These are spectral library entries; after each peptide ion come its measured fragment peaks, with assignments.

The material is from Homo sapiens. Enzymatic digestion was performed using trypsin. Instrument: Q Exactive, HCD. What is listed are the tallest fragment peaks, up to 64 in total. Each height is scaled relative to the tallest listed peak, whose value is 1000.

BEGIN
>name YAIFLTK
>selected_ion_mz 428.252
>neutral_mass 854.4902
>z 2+
|| M/Z || relative abundance || Ion ||
|| 70.066 || 96 ||  ||
|| 72.082 || 468 ||  ||
|| 74.061 || 28 || immonium T ||
|| 76.022 || 12 ||  ||
|| 84.045 || 23 ||  ||
|| 84.081 || 81 || immonium K-17 ||
|| 86.097 || 370 || immonium L/I ||
|| 89.060 || 31 ||  ||
|| 91.055 || 22 ||  ||
|| 98.985 || 71 ||  ||
|| 101.071 || 11 ||  ||
|| 110.071 || 29 ||  ||
|| 119.049 || 38 ||  ||
|| 120.081 || 138 || immonium F ||
|| 128.107 || 71 ||  ||
|| 129.102 || 119 || y1-18 ||
|| 130.049 || 11 ||  ||
|| 130.086 || 51 || y1-17 ||
|| 133.086 || 16 ||  ||
|| 136.075 || 1000 || immonium Y ||
|| 138.091 || 15 ||  ||
|| 147.043 || 40 ||  ||
|| 147.112 || 120 || y1 ||
|| 155.118 || 14 ||  ||
|| 157.133 || 40 || int(AI-28) ||
|| 162.091 || 21 ||  ||
|| 166.086 || 20 ||  ||
|| 167.055 || 12 ||  ||
|| 173.128 || 124 ||  ||
|| 175.118 || 29 ||  ||
|| 183.112 || 34 ||  ||
|| 185.128 || 60 || int(AI) ||
|| 187.144 || 12 || int(LT-28) ||
|| 201.123 || 59 ||  ||
|| 203.127 || 19 ||  ||
|| 205.063 || 12 ||  ||
|| 207.112 || 284 || a2 ||
|| 208.953 || 22 ||  ||
|| 215.138 || 26 || int(LT) ||
|| 230.149 || 55 || y2-18 ||
|| 233.164 || 83 || int(IF-28) ||
|| 235.107 || 94 || b2 ||
|| 248.160 || 188 || y2 ||
|| 261.159 || 128 || int(IF) ||
|| 287.175 || 16 ||  ||
|| 294.181 || 15 ||  ||
|| 332.196 || 78 || int(AIF) ||
|| 343.233 || 11 || y3-18 ||
|| 344.196 || 15 || int(FLT-18) ||
|| 359.028 || 43 ||  ||
|| 361.244 || 77 || y3 ||
|| 362.206 || 23 || int(FLT) ||
|| 374.243 || 17 || int(IFL) ||
|| 408.223 || 47 ||  ||
|| 491.259 || 50 ||  ||
|| 508.312 || 85 || y4 ||
|| 555.260 || 28 ||  ||
|| 590.329 || 48 || b5-18 ||
|| 621.400 || 44 || y5 ||
|| 654.330 || 18 ||  ||
|| 691.379 || 39 || b6-18 ||
|| 692.443 || 35 ||  ||
|| 693.436 || 20 ||  ||
|| 755.377 || 13 ||  ||
END
Conf.: 99%

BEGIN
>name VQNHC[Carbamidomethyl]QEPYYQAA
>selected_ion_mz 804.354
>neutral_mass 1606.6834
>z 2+
|| M/Z || relative abundance || Ion ||
|| 115.087 || 65 ||  ||
|| 116.071 || 74 ||  ||
|| 120.081 || 95 ||  ||
|| 126.055 || 157 ||  ||
|| 129.102 || 73 ||  ||
|| 136.076 || 1000 || immonium Y ||
|| 138.055 || 345 ||  ||
|| 143.118 || 48 ||  ||
|| 155.082 || 80 ||  ||
|| 168.065 || 95 ||  ||
|| 169.134 || 56 ||  ||
|| 171.076 || 55 ||  ||
|| 175.119 || 133 ||  ||
|| 181.096 || 172 ||  ||
|| 182.092 || 53 ||  ||
|| 183.077 || 57 ||  ||
|| 186.075 || 86 ||  ||
|| 199.107 || 83 ||  ||
|| 204.087 || 159 ||  ||
|| 211.107 || 49 || b2-17 ||
|| 224.114 || 53 ||  ||
|| 227.101 || 115 ||  ||
|| 228.134 || 66 || b2 ||
|| 233.128 || 315 ||  ||
|| 244.166 || 50 ||  ||
|| 249.098 || 54 ||  ||
|| 252.109 || 59 ||  ||
|| 257.138 || 56 ||  ||
|| 261.123 || 285 ||  ||
|| 271.140 || 194 || y3-18 ||
|| 272.124 || 75 || y3-17 ||
|| 272.171 || 65 ||  ||
|| 285.133 || 107 ||  ||
|| 289.151 || 52 || y3 ||
|| 292.129 || 303 ||  ||
|| 299.138 || 53 ||  ||
|| 363.167 || 49 || int(YQA) ||
|| 418.140 || 69 || int(C[Carbamidomethyl]QE) ||
|| 424.184 || 87 || int(PYY) ||
|| 441.211 || 55 ||  ||
|| 451.242 || 85 || a4 ||
|| 479.236 || 92 || b4 ||
|| 488.702 || 51 || b8-17^2+ ||
|| 497.212 || 201 || b8^2+ ||
|| 547.232 || 53 ||  ||
|| 552.249 || 95 || int(PYYQ) ||
|| 555.199 || 73 || int(HC[Carbamidomethyl]QE) ||
|| 564.752 || 48 ||  ||
|| 578.748 || 50 || b9^2+ ||
|| 611.277 || 63 ||  ||
|| 638.261 || 52 ||  ||
|| 639.270 || 177 || b5 ||
|| 669.246 || 80 ||  ||
|| 767.325 || 167 || b6 ||
|| 780.279 || 52 ||  ||
|| 797.304 || 58 ||  ||
|| 868.372 || 68 || a7 ||
|| 871.498 || 98 ||  ||
|| 879.351 || 81 || b7-17 ||
|| 896.368 || 475 || b7 ||
|| 993.424 || 59 || b8 ||
|| 1014.411 || 75 ||  ||
|| 1128.486 || 61 || a9 ||
|| 1156.480 || 195 || b9 ||
END
Conf.: 99%

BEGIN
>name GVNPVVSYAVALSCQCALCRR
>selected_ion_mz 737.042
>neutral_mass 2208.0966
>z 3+
|| M/Z || relative abundance || Ion ||
|| 157.097 || 375 || b2 ||
|| 169.133 || 817 || int(PV-28) ||
|| 175.119 || 311 || y1 ||
|| 179.048 || 112 ||  ||
|| 183.149 || 117 ||  ||
|| 195.076 || 114 ||  ||
|| 197.128 || 636 || int(PV) ||
|| 211.144 || 99 ||  ||
|| 212.102 || 190 || int(NP) ||
|| 223.107 || 110 || int(SY-28) ||
|| 226.118 || 176 ||  ||
|| 232.075 || 93 || int(CQ) ||
|| 235.107 || 96 || int(YA) ||
|| 242.149 || 113 || int(AVA) ||
|| 248.069 || 179 ||  ||
|| 251.102 || 148 || int(SY) ||
|| 252.134 || 127 ||  ||
|| 271.139 || 276 || b3 ||
|| 277.118 || 123 ||  ||
|| 289.096 || 190 ||  ||
|| 293.160 || 82 ||  ||
|| 294.143 || 292 ||  ||
|| 296.197 || 189 || int(PVV) ||
|| 306.180 || 92 ||  ||
|| 311.170 || 341 || int(VNP) ||
|| 322.139 || 347 || int(SYA) ||
|| 332.159 || 111 ||  ||
|| 343.106 || 100 ||  ||
|| 365.215 || 100 ||  ||
|| 368.191 || 75 || b4 ||
|| 376.127 || 139 ||  ||
|| 383.220 || 134 ||  ||
|| 393.212 || 124 ||  ||
|| 421.207 || 275 || int(VSYA) ||
|| 473.215 || 108 ||  ||
|| 492.237 || 81 ||  ||
|| 536.160 || 91 ||  ||
|| 576.772 || 74 || y10^2+ ||
|| 612.297 || 165 || y11^2+ ||
|| 617.334 || 104 ||  ||
|| 661.831 || 158 || y12^2+ ||
|| 696.342 || 94 ||  ||
|| 697.347 || 285 || y13^2+ ||
|| 778.879 || 313 || y14^2+ ||
|| 821.388 || 217 ||  ||
|| 822.394 || 1000 || y15^2+ ||
|| 863.431 || 90 ||  ||
|| 870.922 || 206 ||  ||
|| 871.928 || 999 || y16^2+ ||
|| 920.451 || 100 ||  ||
|| 921.463 || 290 || y17^2+ ||
|| 935.405 || 82 || y8-17 ||
|| 968.977 || 212 ||  ||
|| 969.987 || 785 || y18^2+ ||
|| 1022.432 || 236 || y9-17 ||
|| 1027.016 || 96 || y19^2+ ||
|| 1027.508 || 147 ||  ||
|| 1039.452 || 82 || y9 ||
|| 1067.473 || 89 ||  ||
|| 1135.513 || 145 || y10-17 ||
|| 1206.554 || 231 || y11-17 ||
|| 1223.568 || 90 || y11 ||
|| 1305.615 || 99 || y12-17 ||
|| 1354.709 || 109 ||  ||
END
Conf.: 99%